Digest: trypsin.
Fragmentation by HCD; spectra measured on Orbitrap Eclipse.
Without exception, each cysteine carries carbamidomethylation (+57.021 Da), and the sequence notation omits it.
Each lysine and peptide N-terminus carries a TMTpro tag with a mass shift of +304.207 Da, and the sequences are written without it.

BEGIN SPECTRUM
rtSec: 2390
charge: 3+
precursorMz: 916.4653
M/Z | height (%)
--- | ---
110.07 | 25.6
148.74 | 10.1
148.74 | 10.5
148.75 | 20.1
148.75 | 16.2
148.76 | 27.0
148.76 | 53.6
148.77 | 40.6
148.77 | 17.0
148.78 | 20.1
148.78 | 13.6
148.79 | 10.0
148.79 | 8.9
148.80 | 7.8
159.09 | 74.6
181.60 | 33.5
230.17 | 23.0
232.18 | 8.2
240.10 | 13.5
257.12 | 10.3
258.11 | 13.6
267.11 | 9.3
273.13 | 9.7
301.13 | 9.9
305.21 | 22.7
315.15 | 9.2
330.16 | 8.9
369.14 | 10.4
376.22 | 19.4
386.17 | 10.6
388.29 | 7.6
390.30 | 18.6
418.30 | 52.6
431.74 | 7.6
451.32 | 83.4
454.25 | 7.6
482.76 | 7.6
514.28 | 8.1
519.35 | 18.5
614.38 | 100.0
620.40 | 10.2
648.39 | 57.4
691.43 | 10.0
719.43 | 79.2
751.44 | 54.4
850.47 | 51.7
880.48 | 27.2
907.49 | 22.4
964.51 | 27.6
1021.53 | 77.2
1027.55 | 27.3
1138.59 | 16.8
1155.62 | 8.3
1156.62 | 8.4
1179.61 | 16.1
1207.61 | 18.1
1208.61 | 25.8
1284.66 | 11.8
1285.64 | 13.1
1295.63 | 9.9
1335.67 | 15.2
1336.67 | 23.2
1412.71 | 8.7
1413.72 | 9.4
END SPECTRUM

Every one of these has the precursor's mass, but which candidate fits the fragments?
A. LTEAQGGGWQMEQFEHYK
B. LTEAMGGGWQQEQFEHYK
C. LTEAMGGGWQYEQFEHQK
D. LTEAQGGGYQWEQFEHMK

The answer is B, LTEAMGGGWQQEQFEHYK.

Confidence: almost certain
Fragment ions:
614.38,y2
451.32,y1
719.43,b4
1021.53,b8
159.09,imm(W)
648.39,b3
751.44,y3
418.30,b1
850.47,b5
964.51,b7
1027.55,y5
880.48,y4
1208.61,b9 M+1
110.07,imm(H)
1336.67,b10 M+1
305.21,cleaved tag
907.49,b6
376.22,y3^2
390.30,a1
519.35,b2
1207.61,b9
1138.59,y6-17
1179.61,a9
1335.67,b10
258.11,int(QE)
240.10,int(QE-18)
1284.66,y7
386.17,int(QQE)
257.12,int(QQ)
620.40,a3
691.43,a4
301.13,int(HY)
273.13,int(HY-28)
1413.72,y8 M+1
267.11,int(EH)
315.15,int(WQ)
1412.71,y8
1156.62,y6 M+1
1155.62,y6
514.28,y5^2
431.74,y4-18^2